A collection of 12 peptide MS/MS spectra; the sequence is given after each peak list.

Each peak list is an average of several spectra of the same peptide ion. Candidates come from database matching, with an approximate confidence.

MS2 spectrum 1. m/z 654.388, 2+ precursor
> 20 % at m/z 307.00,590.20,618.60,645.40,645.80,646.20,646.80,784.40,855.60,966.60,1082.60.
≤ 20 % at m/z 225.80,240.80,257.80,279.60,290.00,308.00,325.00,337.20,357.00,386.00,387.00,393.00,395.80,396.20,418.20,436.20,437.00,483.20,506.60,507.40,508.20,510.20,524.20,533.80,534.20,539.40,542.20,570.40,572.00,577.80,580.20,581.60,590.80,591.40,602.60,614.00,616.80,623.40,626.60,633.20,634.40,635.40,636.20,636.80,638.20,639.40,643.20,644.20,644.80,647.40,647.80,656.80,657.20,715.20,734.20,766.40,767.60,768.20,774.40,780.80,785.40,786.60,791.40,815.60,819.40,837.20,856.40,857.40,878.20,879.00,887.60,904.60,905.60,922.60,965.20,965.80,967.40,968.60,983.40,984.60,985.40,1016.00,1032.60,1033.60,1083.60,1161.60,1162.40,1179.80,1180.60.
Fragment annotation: 784.40 (y7+), 855.60 (y8+ +A), 983.40 (y9+ +Q), 1082.60 (y10+ +V), 1179.80 (y11+ +P), 590.20 (y11++), 325.00 (b3+ +KPV), 524.20 (b5+ +QA), 791.40 (b8+ +PLG), 904.60 (b9+ +L), 1032.60 (b10+ +Q), 1161.60 (b11+ +E), 766.40 (y7-H2O+), 307.00 (b3-H2O+), 436.20 (b4-NH3+), 774.40 (b8-NH3+), 645.80 (precursor-H2O++), 785.40 (y7+ isotope), 856.40 (y8+ isotope), 905.60 (b9+ isotope), 1033.60 (b10+ isotope), 1083.60 (y10+ isotope), 1162.40 (b11+ isotope)
Proposed peptide: KPVQAPLGLQEK [99%]
Modified residues: none | Monoisotopic mass: 1306.7609 Da | Backbone bonds with an ion: 9 of 11

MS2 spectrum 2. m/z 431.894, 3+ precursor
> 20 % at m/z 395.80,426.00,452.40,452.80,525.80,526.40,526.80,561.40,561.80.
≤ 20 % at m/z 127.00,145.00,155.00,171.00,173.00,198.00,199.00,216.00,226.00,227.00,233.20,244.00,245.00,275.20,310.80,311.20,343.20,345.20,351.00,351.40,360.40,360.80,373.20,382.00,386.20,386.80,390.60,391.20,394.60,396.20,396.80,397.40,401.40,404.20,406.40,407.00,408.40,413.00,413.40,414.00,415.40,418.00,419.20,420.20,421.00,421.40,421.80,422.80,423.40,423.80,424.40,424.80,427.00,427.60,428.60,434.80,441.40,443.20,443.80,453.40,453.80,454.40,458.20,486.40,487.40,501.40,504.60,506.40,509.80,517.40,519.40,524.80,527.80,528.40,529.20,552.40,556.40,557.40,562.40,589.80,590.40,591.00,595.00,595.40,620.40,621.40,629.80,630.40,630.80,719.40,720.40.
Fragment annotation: 275.20 (y2+ +KK), 404.20 (y3+ +E), 620.40 (y5+ +TD), 719.40 (y6+ +V), 395.80 (y7++ +A), 452.40 (y8++ +L), 525.80 (y9++ +F), 561.40 (y10++ +A), 173.00 (b2+ +DG), 244.00 (b3+ +A), 391.20 (b4+ +F), 226.00 (b3-H2O+), 351.00 (y9+++ or y6-H2O++), 426.00 (precursor-H2O+++), 621.40 (y5+ isotope), 720.40 (y6+ isotope)
Proposed peptide: DGAFLAVTDEKK [99%]
Modified residues: none | Monoisotopic mass: 1292.6612 Da | Backbone bonds with an ion: 8 of 11

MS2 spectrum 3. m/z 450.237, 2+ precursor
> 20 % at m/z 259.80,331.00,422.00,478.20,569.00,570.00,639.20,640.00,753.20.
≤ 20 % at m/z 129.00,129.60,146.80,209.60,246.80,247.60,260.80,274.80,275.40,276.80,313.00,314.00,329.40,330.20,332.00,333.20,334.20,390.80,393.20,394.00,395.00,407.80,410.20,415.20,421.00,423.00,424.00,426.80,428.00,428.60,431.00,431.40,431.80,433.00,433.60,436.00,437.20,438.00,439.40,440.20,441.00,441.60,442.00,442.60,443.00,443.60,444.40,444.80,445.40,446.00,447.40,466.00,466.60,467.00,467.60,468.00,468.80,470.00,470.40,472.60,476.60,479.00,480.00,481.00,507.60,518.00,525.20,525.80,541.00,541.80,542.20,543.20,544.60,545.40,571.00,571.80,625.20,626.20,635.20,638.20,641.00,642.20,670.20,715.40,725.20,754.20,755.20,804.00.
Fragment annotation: 146.80 (y1+ +K), 331.00 (y3+ +AI), 478.20 (y4+ +F), 625.20 (y5+ +F), 274.80 (b2+ +E[Glu->pyro-Glu]Y), 422.00 (b3+ +F), 569.00 (b4+ +F), 640.00 (b5+ +A), 753.20 (b6+ +I), 246.80 (a2+), 394.00 (a3+), 541.00 (a4+), 570.00 (b4+ isotope), 626.20 (y5+ isotope), 641.00 (b5+ isotope), 754.20 (b6+ isotope)
Proposed peptide: E[Glu->pyro-Glu]YFFAIK [95%]
Modified residues: cyclisation to pyroglutamate on E1 | Monoisotopic mass: 898.4589 Da | Backbone bonds with an ion: 5 of 6

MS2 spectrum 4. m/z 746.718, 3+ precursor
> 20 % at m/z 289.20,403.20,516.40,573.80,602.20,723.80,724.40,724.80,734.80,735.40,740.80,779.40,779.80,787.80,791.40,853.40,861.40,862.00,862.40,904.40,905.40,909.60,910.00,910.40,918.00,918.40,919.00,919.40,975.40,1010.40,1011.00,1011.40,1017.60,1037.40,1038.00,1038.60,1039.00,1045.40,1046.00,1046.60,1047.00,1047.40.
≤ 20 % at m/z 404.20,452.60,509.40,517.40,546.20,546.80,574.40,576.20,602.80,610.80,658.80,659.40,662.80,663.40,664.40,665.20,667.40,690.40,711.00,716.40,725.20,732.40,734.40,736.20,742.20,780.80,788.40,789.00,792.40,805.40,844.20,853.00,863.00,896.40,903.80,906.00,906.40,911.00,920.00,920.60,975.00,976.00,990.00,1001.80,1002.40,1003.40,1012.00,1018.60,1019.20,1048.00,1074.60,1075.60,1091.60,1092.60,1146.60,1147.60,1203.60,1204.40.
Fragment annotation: 403.20 (y3+ +KQK), 516.40 (y4+ +I), 791.40 (y6+ +FQ), 904.40 (y7+ +L), 1147.60 (y9+ +EN), 546.20 (b11++), 610.80 (b12++ +E), 724.40 (b14++ +NL), 862.00 (b16++ +FQ), 918.40 (b17++ +I), 1046.60 (b19++ +KQ), 740.80 (precursor-H2O+++), 404.20 (y3+ isotope), 517.40 (y4+ isotope), 792.40 (y6+ isotope), 905.40 (y7+ isotope)
Proposed peptide: AAKDSAAYPTDENLFQIKQK [90%]
Modified residues: none | Monoisotopic mass: 2237.1328 Da | Backbone bonds with an ion: 7 of 19

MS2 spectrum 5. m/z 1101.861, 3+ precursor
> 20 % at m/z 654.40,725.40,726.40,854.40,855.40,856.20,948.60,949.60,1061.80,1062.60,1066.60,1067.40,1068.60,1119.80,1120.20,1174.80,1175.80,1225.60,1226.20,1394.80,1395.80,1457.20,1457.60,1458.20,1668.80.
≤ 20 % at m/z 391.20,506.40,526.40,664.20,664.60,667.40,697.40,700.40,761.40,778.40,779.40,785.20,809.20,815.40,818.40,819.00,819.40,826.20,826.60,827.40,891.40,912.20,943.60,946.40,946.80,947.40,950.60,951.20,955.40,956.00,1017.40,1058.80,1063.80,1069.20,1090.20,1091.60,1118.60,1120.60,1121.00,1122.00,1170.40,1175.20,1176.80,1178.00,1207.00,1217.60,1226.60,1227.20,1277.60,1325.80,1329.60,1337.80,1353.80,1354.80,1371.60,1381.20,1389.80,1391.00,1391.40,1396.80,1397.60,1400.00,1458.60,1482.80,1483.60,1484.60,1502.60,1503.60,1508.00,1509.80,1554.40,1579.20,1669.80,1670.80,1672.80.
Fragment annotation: 391.20 (y3+ +MLK), 506.40 (y4+ +D), 778.40 (y7+ +NSA), 948.60 (y9+ +GL), 1061.80 (y10+ +L), 1174.80 (y11+ +L), 1337.80 (y12+ +Y), 1394.80 (y13+ +G), 1508.00 (y14+ +I), 1119.80 (y21++), 1325.80 (y25++), 1389.80 (y26++ +Q), 526.40 (b4+), 654.40 (b5+ +Q), 725.40 (b6+ +A), 854.40 (b7+ +E), 1066.60 (b9+ +PD), 1482.80 (b13+), 1668.80 (b15+ +AD), 1400.00 (b26++), 1457.20 (b27++ +D), 697.40 (a6+), 855.40 (b7+ isotope), 949.60 (y9+ isotope), 1067.40 (b9+ isotope), 1395.80 (y13+ isotope), 1669.80 (b15+ isotope)
Proposed peptide: Q[Gln->pyro-Glu]REEQAEPDGTEEADKIGYLLGLNSADMLK [99%]
Modified residues: cyclisation to pyroglutamate on Q1 | Monoisotopic mass: 3302.5613 Da | Backbone bonds with an ion: 16 of 29

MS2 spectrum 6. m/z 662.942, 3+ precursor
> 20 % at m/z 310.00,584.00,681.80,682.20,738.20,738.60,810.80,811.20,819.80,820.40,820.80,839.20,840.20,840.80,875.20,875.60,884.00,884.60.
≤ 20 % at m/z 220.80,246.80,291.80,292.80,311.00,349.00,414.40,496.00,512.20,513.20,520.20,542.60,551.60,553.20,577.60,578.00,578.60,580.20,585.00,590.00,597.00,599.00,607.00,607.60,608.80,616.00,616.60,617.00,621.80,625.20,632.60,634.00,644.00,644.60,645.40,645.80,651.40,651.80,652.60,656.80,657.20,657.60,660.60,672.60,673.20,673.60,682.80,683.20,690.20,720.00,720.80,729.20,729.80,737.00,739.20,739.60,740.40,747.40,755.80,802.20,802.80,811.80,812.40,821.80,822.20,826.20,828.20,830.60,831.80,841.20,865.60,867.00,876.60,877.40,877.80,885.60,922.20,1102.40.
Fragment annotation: 310.00 (y2+ +YK), 553.20 (y5+ +GGE), 690.20 (y6+ +H), 414.40 (y7++ +H), 1102.40 (y9+ +C[Carbamidomethyl]D), 551.60 (y9++), 616.60 (y10++ +E), 681.80 (y11++ +M), 738.20 (y12++ +I), 819.80 (y13++ +Y), 884.00 (y14++ +Q), 349.00 (b3+ +GYQ), 512.20 (b4+ +Y), 625.20 (b5+ +I), 839.20 (b14++), 657.20 (precursor-H2O+++)
Proposed peptide: GYQYIMEC[Carbamidomethyl]DHHGGEYK [99%]
Modified residues: carbamidomethylation on C8 | Monoisotopic mass: 1985.8036 Da | Backbone bonds with an ion: 10 of 15

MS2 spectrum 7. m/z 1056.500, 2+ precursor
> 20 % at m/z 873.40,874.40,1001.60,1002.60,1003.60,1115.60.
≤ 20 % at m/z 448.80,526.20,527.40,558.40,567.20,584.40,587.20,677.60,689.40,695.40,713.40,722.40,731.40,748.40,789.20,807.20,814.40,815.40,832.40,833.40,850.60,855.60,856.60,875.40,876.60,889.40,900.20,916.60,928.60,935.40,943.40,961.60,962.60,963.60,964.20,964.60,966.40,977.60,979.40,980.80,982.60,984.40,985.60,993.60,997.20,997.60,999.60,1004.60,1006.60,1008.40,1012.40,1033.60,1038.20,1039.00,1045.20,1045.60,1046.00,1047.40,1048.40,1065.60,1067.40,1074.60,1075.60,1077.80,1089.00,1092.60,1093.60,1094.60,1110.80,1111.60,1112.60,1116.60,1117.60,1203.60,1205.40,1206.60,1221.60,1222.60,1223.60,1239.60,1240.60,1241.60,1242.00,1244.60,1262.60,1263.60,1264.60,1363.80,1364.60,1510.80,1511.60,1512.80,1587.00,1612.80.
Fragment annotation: 526.20 (y4+), 689.40 (y5+ +Y), 873.40 (y7+ +PS), 1002.60 (y8+ +E), 1115.60 (y9+ +L), 1262.60 (y10+ +F), 1363.80 (y11+ +T), 1510.80 (y12+ +F), 850.60 (b8+), 997.60 (b9+ +F), 1110.80 (b10+ +L), 1239.60 (b11+ +E), 1587.00 (b14+ +PSY), 1244.60 (y10-H2O+), 584.40 (b6-H2O+), 731.40 (b7-H2O+), 832.40 (b8-H2O+), 1092.60 (b10-H2O+), 1221.60 (b11-H2O+), 874.40 (y7+ isotope), 1003.60 (y8+ isotope), 1116.60 (y9+ isotope), 1240.60 (b11+ isotope)
Proposed peptide: EQASSVFTFLEPSYTYSR [90%]
Modified residues: none | Monoisotopic mass: 2110.9848 Da | Backbone bonds with an ion: 8 of 17

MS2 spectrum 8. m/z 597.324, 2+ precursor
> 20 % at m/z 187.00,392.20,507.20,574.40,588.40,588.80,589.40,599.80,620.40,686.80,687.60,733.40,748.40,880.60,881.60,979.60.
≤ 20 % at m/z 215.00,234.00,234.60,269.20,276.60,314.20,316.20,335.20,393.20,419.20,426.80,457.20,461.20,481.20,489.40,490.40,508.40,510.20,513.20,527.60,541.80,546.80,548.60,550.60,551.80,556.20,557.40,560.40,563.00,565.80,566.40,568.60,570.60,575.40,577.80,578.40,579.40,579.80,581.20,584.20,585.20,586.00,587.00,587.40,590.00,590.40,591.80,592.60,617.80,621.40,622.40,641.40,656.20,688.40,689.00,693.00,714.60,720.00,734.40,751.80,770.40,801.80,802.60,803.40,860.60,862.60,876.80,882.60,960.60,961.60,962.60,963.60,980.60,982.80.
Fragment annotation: 234.00 (y2+ +SK), 335.20 (y3+ +T), 392.20 (y4+ +G), 507.20 (y5+ +D), 620.40 (y6+ +I), 733.40 (y7+ +L), 880.60 (y8+ +F), 979.60 (y9+ +V), 215.00 (b2+ +DV), 314.20 (b3+ +V), 461.20 (b4+ +F), 574.40 (b5+ +L), 687.60 (b6+ +I), 802.60 (b7+ +D), 960.60 (b9+ +GT), 588.40 (precursor-H2O++), 393.20 (y4+ isotope), 508.40 (y5+ isotope), 575.40 (b5+ isotope), 621.40 (y6+ isotope), 688.40 (b6+ isotope), 734.40 (y7+ isotope), 803.40 (b7+ isotope), 881.60 (y8+ isotope), 980.60 (y9+ isotope)
Proposed peptide: DVVFLIDGTSK [99%]
Modified residues: none | Monoisotopic mass: 1192.6340 Da | Backbone bonds with an ion: 8 of 10

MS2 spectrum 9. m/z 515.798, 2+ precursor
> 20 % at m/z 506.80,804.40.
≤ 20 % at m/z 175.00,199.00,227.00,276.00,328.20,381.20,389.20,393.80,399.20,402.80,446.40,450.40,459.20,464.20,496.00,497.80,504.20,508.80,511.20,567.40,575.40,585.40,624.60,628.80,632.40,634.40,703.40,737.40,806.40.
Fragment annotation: 276.00 (y2+ +TR), 389.20 (y3+ +L), 446.40 (y4+ +G), 575.40 (y5+ +E), 632.40 (y6+ +G), 703.40 (y7+ +A), 804.40 (y8+ +T), 402.80 (y8++), 459.20 (y9++ +L), 227.00 (b2+ +LL), 328.20 (b3+ +T), 399.20 (b4+ +A), 585.40 (b6+ +GE), 393.80 (y8-H2O++), 381.20 (b4-H2O+), 567.40 (b6-H2O+), 737.40 (b8-H2O+), 506.80 (precursor-H2O++)
Proposed peptide: LLTAGEGLTR [99%]
Modified residues: none | Monoisotopic mass: 1029.5819 Da | Backbone bonds with an ion: 8 of 9 | Protein's organism: Danio rerio

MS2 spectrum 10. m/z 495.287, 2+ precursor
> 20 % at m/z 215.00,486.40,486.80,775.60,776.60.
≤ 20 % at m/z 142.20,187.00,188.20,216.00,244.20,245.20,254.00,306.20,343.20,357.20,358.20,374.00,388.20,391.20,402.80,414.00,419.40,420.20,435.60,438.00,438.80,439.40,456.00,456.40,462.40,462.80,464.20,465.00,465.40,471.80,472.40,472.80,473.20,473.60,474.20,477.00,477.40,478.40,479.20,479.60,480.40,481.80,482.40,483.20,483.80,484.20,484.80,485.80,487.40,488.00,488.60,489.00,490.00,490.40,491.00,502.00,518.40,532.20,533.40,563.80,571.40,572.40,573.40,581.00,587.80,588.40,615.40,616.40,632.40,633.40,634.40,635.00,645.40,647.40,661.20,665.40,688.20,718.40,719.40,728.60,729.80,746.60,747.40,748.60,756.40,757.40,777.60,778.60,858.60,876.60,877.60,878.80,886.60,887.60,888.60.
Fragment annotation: 357.20 (y3+ +IPK), 472.40 (y4+ +D), 571.40 (y5+ +V), 775.60 (y7+ +GF), 876.60 (y8+ +T), 215.00 (b2+ +IT), 419.40 (b4+ +GF), 518.40 (b5+ +V), 633.40 (b6+ +D), 746.60 (b7+ +I), 858.60 (y8-H2O+), 615.40 (b6-H2O+), 187.00 (a2+), 490.40 (a5+), 486.40 (precursor-H2O++), 572.40 (y5+ isotope), 616.40 (b6-H2O+ isotope), 634.40 (b6+ isotope), 747.40 (b7+ isotope), 776.60 (y7+ isotope), 877.60 (y8+ isotope)
Proposed peptide: ITGFVDIPK [99%]
Modified residues: none | Monoisotopic mass: 988.5593 Da | Backbone bonds with an ion: 6 of 8

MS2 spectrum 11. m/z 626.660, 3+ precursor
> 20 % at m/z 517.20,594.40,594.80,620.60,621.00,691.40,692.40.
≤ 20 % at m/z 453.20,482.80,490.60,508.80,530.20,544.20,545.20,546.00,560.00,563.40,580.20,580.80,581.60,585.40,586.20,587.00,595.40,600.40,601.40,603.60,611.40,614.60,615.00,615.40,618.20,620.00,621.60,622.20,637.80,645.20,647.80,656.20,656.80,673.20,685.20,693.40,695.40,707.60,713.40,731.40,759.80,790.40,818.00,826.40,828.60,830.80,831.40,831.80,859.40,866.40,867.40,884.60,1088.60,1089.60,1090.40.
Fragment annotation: 691.40 (y6+), 790.40 (y7+ +V), 517.20 (y9++ +DQ), 656.20 (y11++ +DY), 713.40 (y12++ +N), 826.40 (y14++ +IL), 1088.60 (b9+), 594.40 (b10++ +V), 637.80 (b11++ +S), 831.40 (b14++ +EWA), 585.40 (b10-H2O++), 621.00 (precursor-H2O+++), 692.40 (y6+ isotope)
Proposed peptide: LIILNDYDQVSEWAAK [90%]
Modified residues: none | Monoisotopic mass: 1876.9571 Da | Backbone bonds with an ion: 8 of 15

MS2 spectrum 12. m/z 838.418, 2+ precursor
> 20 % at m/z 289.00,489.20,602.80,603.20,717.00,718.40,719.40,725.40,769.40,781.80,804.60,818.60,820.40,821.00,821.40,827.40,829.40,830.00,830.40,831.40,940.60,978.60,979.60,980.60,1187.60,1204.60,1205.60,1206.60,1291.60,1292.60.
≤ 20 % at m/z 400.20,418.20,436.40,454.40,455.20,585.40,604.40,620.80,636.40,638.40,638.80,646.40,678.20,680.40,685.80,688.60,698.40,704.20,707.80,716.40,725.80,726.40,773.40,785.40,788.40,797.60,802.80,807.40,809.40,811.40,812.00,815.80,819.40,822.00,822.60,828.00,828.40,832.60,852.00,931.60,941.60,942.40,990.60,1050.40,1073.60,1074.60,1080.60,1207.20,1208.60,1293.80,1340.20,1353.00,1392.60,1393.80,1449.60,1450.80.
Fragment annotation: 418.20 (y3+ +ENR), 489.20 (y4+ +A), 603.20 (y5+ +N), 718.40 (y6+ +D), 831.40 (y7+ +I), 978.60 (y8+ +F), 1204.60 (y10+ +PE), 602.80 (y10++), 1291.60 (y11+ +S), 646.40 (y11++), 1392.60 (y12+ +T), 1449.60 (y13+ +G), 725.40 (y13++), 698.40 (b7+), 1073.60 (b10+ +FID), 1187.60 (b11+ +N), 400.20 (y3-H2O+), 585.40 (y5-H2O+), 680.40 (b7-H2O+), 827.40 (b8-H2O+), 940.60 (b9-H2O+), 829.40 (precursor-H2O++), 830.40 (precursor-NH3++), 719.40 (y6+ isotope), 832.60 (y7+ isotope), 941.60 (b9-H2O+ isotope), 979.60 (y8+ isotope), 1205.60 (y10+ isotope), 1292.60 (y11+ isotope)
Proposed peptide: ILGTSPEFIDNAENR [99%]
Modified residues: none | Monoisotopic mass: 1674.8213 Da | Backbone bonds with an ion: 10 of 14

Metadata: The analysed material came from Danio rerio. Fragmented using CID. Fragment m/z values are accurate only to about 0.5.